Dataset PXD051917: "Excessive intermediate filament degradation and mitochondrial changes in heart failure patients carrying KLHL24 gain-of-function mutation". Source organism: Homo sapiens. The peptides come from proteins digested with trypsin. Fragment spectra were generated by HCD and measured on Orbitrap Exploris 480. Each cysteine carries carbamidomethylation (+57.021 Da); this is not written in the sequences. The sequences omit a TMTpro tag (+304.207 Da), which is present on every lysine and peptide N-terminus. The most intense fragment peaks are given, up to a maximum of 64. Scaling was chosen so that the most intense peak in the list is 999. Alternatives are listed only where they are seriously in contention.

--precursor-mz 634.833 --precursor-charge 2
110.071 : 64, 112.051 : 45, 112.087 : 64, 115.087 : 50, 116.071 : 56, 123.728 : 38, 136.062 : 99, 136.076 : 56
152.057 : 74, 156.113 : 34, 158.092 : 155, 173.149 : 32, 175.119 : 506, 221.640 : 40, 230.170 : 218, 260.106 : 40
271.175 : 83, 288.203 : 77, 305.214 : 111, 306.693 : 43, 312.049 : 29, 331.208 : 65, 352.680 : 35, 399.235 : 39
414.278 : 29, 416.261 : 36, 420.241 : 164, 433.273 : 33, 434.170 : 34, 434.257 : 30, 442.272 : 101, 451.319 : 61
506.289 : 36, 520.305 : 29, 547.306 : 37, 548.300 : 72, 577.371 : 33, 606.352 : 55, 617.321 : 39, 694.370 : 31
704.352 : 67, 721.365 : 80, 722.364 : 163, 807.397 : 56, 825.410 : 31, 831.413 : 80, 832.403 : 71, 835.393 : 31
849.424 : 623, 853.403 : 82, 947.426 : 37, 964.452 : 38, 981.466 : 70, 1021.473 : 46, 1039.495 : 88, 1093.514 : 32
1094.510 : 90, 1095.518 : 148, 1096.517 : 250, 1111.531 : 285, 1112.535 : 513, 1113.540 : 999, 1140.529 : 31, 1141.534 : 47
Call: DQSSMQLR
Estimated confidence: near certain
Could also be: nothing close
Modifications: only the fixed ones
Molecular formula: C45[13C]7H90N14[15N]2O18S
Cleavages seen: 6 of 7
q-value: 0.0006
Source protein: Probable phospholipid-transporting ATPase IIA (ATP9A, O75110)
Position in protein: 520-527
Species: Homo sapiens
Neutral mass: 1267.651 Da
Order not fixed by the main ion series: none
Ions assigned: 175.119: y1, 288.203: y2, 416.261: y3, 547.306: y4, 721.365: y6, 849.424: y7, 420.241: b1, 548.300: b2, 722.364: b4, 853.403: b5, 981.466: b6, 158.092: y1-NH3, 271.175: y2-NH3, 399.235: y3-NH3, 831.413: y7-H2O, 832.403: y7-NH3, 617.321: b3-H2O, 704.352: b4-H2O, 835.393: b5-H2O, 520.305: a2, 694.370: a4, 825.410: a5, 434.170: internal QSSM, 112.087: Imm-R-NH3, 305.214: whole tag